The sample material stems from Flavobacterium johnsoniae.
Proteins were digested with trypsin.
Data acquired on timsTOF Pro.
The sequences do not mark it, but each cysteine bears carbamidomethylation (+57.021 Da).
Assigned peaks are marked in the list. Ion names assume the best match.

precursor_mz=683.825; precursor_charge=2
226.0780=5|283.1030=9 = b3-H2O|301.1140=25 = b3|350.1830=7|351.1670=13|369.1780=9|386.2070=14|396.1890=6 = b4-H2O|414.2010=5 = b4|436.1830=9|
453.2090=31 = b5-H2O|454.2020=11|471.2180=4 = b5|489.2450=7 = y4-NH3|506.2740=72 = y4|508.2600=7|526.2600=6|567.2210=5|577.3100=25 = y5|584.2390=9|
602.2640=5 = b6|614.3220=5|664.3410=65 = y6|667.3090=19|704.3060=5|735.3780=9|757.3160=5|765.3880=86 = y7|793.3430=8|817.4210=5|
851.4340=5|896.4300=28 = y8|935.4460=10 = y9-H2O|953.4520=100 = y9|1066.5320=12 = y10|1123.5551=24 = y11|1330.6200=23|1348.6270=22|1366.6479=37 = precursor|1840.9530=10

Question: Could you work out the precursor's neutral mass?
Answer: 1365.635 Da, calculated as (m/z − 1.00728) × 2.

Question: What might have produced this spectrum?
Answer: ENGLGMTSAPSFR
Match confidence: firm, 99%